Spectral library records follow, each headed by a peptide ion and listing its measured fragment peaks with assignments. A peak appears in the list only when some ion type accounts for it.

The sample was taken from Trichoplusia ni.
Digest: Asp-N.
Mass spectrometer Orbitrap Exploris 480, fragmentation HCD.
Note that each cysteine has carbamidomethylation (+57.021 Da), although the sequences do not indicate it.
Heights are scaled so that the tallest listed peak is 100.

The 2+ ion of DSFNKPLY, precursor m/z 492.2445
120.081 100 imm(F)
136.076 38 imm(Y)
175.072 59 a2
182.081 58 y1
183.149 16 int. PL-CO
185.056 4 b2-H2O
203.066 17 b2
211.144 27 int. PL
234.124 2 int. FN-CO
243.145 15 int. NK
262.118 8 int. FN
295.166 8 y2
332.124 8 b3-H2O
339.239 7 int. KPL
390.215 4 int. FNK
392.218 47 y3
453.283 5 int. NKPL
464.178 3 b4
520.313 14 y4
575.248 6 b5-NH3
592.274 4 b5
617.330 2 y5-NH3
634.357 24 y5
672.303 3 b6-NH3
689.327 7 b6
781.426 10 y6
802.415 6 b7
Match confidence: 99%

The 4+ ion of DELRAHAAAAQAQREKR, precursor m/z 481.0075
143.082 10 int. AA
175.119 45 y1
217.083 16 a2
245.077 7 b2
303.215 18 y2
361.683 73 b6++
394.231 8 y6++
397.201 29 b7++
432.721 18 b8++
446.244 7 y12+++
452.250 17 y16++++
458.259 7 y7++
468.240 7 b9++
476.753 13 parent-NH3++++
493.780 27 y8++
520.785 8 y9-NH3++
521.958 8 y14+++
529.297 55 y9++
557.301 10 a5
559.654 37 y15+++
564.816 100 y10++
585.301 24 b5
600.335 95 y11++
694.365 7 a6
722.360 29 b6
Match confidence: 99%

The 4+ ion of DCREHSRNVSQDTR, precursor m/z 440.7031
175.120 12 y1
276.167 100 y2
352.486 12 b8+++
391.194 19 y3
414.520 18 b10+++
430.196 6 int. VSQD
462.196 7 b7-H2O++
502.228 14 y4-NH3
519.253 11 y4
519.715 16 b8-NH3++
528.226 22 b8++
531.768 12 y9++
561.210 7 b4
577.762 12 b9++
589.261 5 y5-NH3
606.285 10 y5
612.272 17 b10-H2O++
621.276 11 b10++
621.778 12 b10++ iso1
Match confidence: 99%